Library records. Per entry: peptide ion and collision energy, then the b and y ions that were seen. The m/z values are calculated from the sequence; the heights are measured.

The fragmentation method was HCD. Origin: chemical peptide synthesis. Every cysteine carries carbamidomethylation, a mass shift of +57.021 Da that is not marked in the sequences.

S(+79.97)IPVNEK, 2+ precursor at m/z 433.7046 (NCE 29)
147.113 : 2 y1
276.155 : 1 y2
281.090 : 1 b2
293.663 : 83 y5++
390.198 : 14 y3
489.267 : 9 y4
586.320 : 100 y5

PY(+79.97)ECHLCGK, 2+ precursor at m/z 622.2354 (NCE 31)
147.113 : 12 y1
204.134 : 41 y2
341.090 : 44 b2
364.165 : 100 y3
384.115 : 38 b5++
440.657 : 23 b6++
470.132 : 19 b3
477.249 : 38 y4
520.672 : 38 b7++
549.183 : 16 b8++
573.709 : 30 y8++
614.308 : 16 y5
630.163 : 20 b4
767.222 : 60 b5
774.339 : 21 y6
880.306 : 51 b6
903.381 : 36 y7
1040.337 : 15 b7
1097.358 : 6 b8
1146.411 : 29 y8

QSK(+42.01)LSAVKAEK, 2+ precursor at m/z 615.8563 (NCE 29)
147.113 : 33 y1
216.098 : 9 b2
276.155 : 18 y2
329.182 : 4 b6++
347.193 : 32 y3
386.203 : 20 b3
475.287 : 29 y4
499.287 : 8 b4
508.311 : 19 y9++
542.803 : 12 b10++
551.827 : 20 y10++
574.356 : 16 y5
586.320 : 8 b5
645.393 : 23 y6
732.425 : 100 y7
756.425 : 3 b7
845.509 : 55 y8
1015.615 : 27 y9
1084.600 : 11 b10
1102.647 : 14 y10

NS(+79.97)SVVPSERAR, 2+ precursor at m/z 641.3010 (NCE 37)
175.119 : 29 y1
246.156 : 7 y2
282.049 : 2 b2
358.196 : 49 y6++
402.257 : 12 y3
407.730 : 25 y7++
457.264 : 4 y8++
468.149 : 3 b4
500.780 : 15 y9++
531.300 : 2 y4
618.332 : 7 y5
715.385 : 100 y6
814.453 : 28 y7
913.521 : 7 y8

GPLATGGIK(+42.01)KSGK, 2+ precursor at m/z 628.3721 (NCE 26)
147.113 : 5 y1
155.081 : 38 b2
204.134 : 8 y2
268.166 : 42 b3
291.166 : 22 y3
339.203 : 39 b4
419.261 : 17 y4
440.250 : 18 b5
459.274 : 12 y9++
494.793 : 42 y10++
497.272 : 5 b6
551.335 : 10 y11++
554.293 : 2 b7
555.319 : 3 b12++
589.367 : 19 y5
599.861 : 14 y12++
667.377 : 5 b8
702.451 : 7 y6
759.472 : 21 y7
816.494 : 78 y8
837.483 : 8 b9
917.541 : 100 y9
965.578 : 8 b10
988.579 : 55 y10
1052.610 : 6 b11
1101.663 : 17 y11
1109.631 : 6 b12

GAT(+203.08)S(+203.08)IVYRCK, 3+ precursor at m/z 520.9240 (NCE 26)
129.066 : 5 b2
147.113 : 5 y1
307.143 : 11 y2
463.245 : 56 y3
626.308 : 66 y4
725.376 : 100 y5
838.460 : 30 y6

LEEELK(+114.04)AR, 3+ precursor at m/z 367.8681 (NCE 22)
175.119 : 16 y1
243.134 : 65 b2
244.651 : 11 y3++
246.156 : 100 y2
301.193 : 20 y4++
365.714 : 6 y5++
372.177 : 12 b3
428.724 : 14 b6++
430.235 : 16 y6++
488.294 : 61 y3
501.219 : 25 b4
601.378 : 30 y4
614.303 : 10 b5
730.421 : 21 y5
856.441 : 3 b6

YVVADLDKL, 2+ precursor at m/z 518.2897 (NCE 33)
132.102 : 4 y1
260.197 : 46 y2
263.139 : 100 b2
362.207 : 9 b3
375.224 : 32 y3
433.245 : 1 b4
488.308 : 21 y4
548.271 : 1 b5
603.335 : 27 y5
661.356 : 2 b6
674.372 : 47 y6
773.440 : 98 y7
872.509 : 12 y8

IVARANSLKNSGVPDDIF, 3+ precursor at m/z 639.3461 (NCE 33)
166.086 : 100 y1
213.160 : 13 b2
279.170 : 8 y2
284.197 : 2 b3
440.298 : 8 b4
477.298 : 2 b9++
511.335 : 4 b5
534.320 : 8 b10++
577.836 : 6 b11++
606.277 : 11 y5
606.346 : 7 b12++
625.378 : 16 b6
655.881 : 33 b13++
704.407 : 3 b14++
712.410 : 15 b7
761.920 : 10 b15++
819.434 : 96 b16++
825.494 : 55 b8
875.976 : 3 b17++
953.589 : 18 b9
1067.632 : 7 b10
1154.664 : 3 b11
1211.686 : 3 b12
1310.754 : 13 b13